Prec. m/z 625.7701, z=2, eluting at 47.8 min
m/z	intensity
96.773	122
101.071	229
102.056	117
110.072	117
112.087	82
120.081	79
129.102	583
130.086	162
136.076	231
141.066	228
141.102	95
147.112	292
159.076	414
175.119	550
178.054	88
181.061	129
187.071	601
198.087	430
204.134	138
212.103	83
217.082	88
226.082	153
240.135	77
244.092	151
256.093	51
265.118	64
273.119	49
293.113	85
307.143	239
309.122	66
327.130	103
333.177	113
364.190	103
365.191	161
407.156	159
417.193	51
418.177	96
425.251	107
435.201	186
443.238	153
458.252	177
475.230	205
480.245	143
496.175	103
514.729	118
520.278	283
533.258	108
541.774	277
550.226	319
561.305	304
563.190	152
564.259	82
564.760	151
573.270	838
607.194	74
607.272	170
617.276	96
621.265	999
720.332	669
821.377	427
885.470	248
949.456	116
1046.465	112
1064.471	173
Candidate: GES[Formyl]QTVADQC[Carbamidomethyl]K [0.80]
Precursor neutral mass: 1249.526 Da
Fragment ions:
96.773	122	?
101.071	229	imm(Q)
102.056	117	imm(E)
110.072	117	?
112.087	82	?
120.081	79	?
129.102	583	y1-H2O
130.086	162	y1-NH3
136.076	231	?
141.066	228	?
141.102	95	?
147.112	292	y1
159.076	414	a2
175.119	550	?
178.054	88	?
181.061	129	?
187.071	601	b2
198.087	430	?
204.134	138	?
212.103	83	?
217.082	88	?
226.082	153	?
240.135	77	?
244.092	151	?
256.093	51	?
265.118	64	?
273.119	49	?
293.113	85	?
307.143	239	y2
309.122	66	?
327.130	103	?
333.177	113	?
364.190	103	?
365.191	161	?
407.156	159	?
417.193	51	y3-H2O
418.177	96	y3-NH3
425.251	107	?
435.201	186	y3
443.238	153	?
458.252	177	?
475.230	205	?
480.245	143	?
496.175	103	?
514.729	118	?
520.278	283	?
533.258	108	?
541.774	277	?
550.226	319	y4
561.305	304	?
563.190	152	?
564.259	82	?
564.760	151	?
573.270	838	?
607.194	74	?
607.272	170	?
617.276	96	?
621.265	999	y5
720.332	669	y6
821.377	427	y7
885.470	248	?
949.456	116	?
1046.465	112	y9-H2O
1064.471	173	y9

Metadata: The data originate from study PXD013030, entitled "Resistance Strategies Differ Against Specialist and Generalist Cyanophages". Protease for the digest: trypsin. Instrument and fragmentation method: Q Exactive, HCD.